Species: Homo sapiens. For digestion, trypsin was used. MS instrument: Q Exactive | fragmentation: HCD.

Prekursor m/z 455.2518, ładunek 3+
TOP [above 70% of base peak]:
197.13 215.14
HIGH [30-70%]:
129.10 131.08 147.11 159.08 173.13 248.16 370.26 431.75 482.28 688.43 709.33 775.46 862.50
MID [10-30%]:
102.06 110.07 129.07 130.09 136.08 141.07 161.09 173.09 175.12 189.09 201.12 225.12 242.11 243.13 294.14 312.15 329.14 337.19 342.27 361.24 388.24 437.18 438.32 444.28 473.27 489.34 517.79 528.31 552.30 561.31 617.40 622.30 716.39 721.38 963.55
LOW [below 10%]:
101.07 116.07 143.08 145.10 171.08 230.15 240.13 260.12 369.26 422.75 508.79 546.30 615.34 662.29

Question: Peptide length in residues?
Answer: A total of 13 residues.

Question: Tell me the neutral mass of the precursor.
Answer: It is 1362.734 Da, since (m/z − 1.00728) × 3 gives that value.

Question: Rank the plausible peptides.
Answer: {"ELSATSSAQKITK": "99%"}

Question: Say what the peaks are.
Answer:
101.07,immonium Q
102.06,a1
116.07,y2-17^2
129.10,y1-18
130.09,y1-17
131.08,SA-28 internal
141.07,SA-18 internal
145.10,AT-28 internal
147.11,y1
159.08,SA internal
161.09,TS-28 internal
171.08,TS-18 internal
173.09,AT internal
173.13,LS-28 internal
189.09,TS internal
201.12,LS internal
215.14,a2
225.12,b2-18
230.15,y2-18
242.11,SAT-18 internal
243.13,b2
248.16,y2
260.12,SAT internal
312.15,b3-18
361.24,y3
388.24,y7^2
422.75,y8-18^2
431.75,y8^2
473.27,y9-18^2
482.28,y9^2
489.34,y4
508.79,y10-18^2
517.79,y10^2
552.30,y11-18^2
561.31,y11^2
617.40,y5
688.43,y6
775.46,y7
862.50,y8
963.55,y9

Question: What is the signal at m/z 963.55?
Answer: Ion y9 is the peak at m/z 963.55: the last 9 residues (TSSAQKITK), charge 1+.